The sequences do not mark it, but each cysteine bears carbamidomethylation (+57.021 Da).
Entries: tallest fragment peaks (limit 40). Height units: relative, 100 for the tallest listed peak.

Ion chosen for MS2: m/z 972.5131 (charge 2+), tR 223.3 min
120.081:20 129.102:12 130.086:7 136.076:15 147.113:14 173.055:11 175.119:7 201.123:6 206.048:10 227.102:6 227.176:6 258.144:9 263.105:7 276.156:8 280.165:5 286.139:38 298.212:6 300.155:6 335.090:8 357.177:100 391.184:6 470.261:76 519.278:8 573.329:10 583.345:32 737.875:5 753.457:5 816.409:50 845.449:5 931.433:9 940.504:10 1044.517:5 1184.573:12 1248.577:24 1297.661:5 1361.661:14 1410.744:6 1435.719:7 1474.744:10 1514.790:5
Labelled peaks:
  357.177 b3
  470.261 b4
  816.409 y7
  286.139 b2
  583.345 b5
  1248.577 y11
  147.113 y1
  1361.661 y12
  1184.573 y11-64
  129.102 y1-18
  173.055 b1
  1474.744 y13
  940.504 precursor-64^2
  258.144 a2
  931.433 y8
  276.156 y2
  519.278 y4
  130.086 y1-17
  391.184 y3
  227.176 int. IL
  298.212 int. LAI
  1410.744 y13-64
  1044.517 y9
  1297.661 y12-64
  753.457 b7
  737.875 y13^2
Sequence: (+43.01)-ELAILLGM(+15.99)LDPAEKDEK
Assignment confidence: 0.90
Elemental formula: C84H142N20O30S
Precursor mass error: +10.0 ppm
Share of listed intensity explained: 81%
Bond coverage: 14 of 16
From protein: Peroxiredoxin-6 (PRDX6, P30041)
Position in protein: 109-125
Organism: Homo sapiens
Residues whose order the peaks leave open: P11-E13

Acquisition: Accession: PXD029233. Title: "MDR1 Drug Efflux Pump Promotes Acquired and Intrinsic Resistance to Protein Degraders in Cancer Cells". The biological source of the sample is Homo sapiens. The proteins underwent trypsin digestion. Frag. method: HCD.